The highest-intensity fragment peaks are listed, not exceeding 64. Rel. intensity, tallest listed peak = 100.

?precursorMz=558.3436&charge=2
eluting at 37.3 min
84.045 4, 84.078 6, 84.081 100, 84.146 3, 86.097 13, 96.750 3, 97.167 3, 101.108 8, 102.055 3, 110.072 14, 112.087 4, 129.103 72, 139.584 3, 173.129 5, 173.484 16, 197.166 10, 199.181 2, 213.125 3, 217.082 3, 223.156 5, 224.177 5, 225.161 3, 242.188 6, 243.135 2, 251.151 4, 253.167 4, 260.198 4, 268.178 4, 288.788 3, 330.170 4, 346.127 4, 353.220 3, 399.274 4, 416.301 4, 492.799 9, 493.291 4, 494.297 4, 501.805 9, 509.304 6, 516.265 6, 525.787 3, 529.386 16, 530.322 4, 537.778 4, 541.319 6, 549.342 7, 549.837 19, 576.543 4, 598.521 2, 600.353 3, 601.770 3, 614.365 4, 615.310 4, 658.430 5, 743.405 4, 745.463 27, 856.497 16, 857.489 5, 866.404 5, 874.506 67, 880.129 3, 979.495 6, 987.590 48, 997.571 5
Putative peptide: KLESELRKL
How sure: firm
Modifications: none | Formula: C49H90N14O15 | Theoretical neutral mass: 1114.6710 Da | Precursor error: +1.5 ppm | Bond coverage: 8 of 8 | Protein match: DNA primase large subunit (PRIM2, P49643) | Location: 73-81 | Species: Homo sapiens | Residues whose order the peaks leave open: none
Fragment matches:
84.045 imm(E-H2O)
84.081 imm(K-NH3)
86.097 imm(L/I)
101.108 a1
102.055 imm(E)
112.087 imm(R-NH3)
217.082 internal-ES
224.177 b2-H2O
225.161 b2-NH3
242.188 b2
243.135 internal-LE
260.198 y2
330.170 internal-LES
346.127 internal-ESE
353.220 b3-H2O
399.274 y3-NH3
416.301 y3
492.799 b8^2
494.297 y8^2
529.386 y4
549.342 parent-H2O^2
549.837 parent-NH3^2
658.430 y5
745.463 y6
856.497 b7
874.506 y7
987.590 y8

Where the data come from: Sample from Homo sapiens. Sample conditions: run type: fraction series; strain: SK-N-MC expressing HLA-A*02:01; material: cells; health: Ewing sarcoma; treatment: interferon gamma; dose: 100 IU/mL; time: 24 h; extract: HLA class I peptides (bb7.2 immunoprecipitation); fraction: 8. These peptides were analyzed without prior protease digestion. Fragmentation by HCD; spectra measured on Orbitrap Fusion.